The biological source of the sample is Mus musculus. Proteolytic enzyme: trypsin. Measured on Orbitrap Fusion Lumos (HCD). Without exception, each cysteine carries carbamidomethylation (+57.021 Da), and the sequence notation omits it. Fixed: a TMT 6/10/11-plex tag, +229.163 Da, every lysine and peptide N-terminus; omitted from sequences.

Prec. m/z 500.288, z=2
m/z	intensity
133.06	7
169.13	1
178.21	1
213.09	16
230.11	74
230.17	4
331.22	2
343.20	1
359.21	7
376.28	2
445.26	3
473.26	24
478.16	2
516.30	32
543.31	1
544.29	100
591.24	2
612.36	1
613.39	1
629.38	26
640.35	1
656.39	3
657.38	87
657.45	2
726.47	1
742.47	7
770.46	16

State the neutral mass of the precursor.
998.561 Da, from (m/z − 1.00728) × 2.

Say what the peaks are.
{"133.06": "y1 +N", "230.11": "y2 +P", "343.20": "y3 +L", "359.21": "b1 +E", "473.26": "b2 +N", "544.29": "b3 +A", "657.38": "b4 +L", "770.46": "b5 +L", "213.09": "y2-NH3", "640.35": "b4-NH3", "331.22": "a1", "445.26": "a2", "516.30": "a3", "629.38": "a4", "742.47": "a5", "230.17": "whole tag"}

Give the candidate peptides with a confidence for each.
{"ENALLPN": 0.99}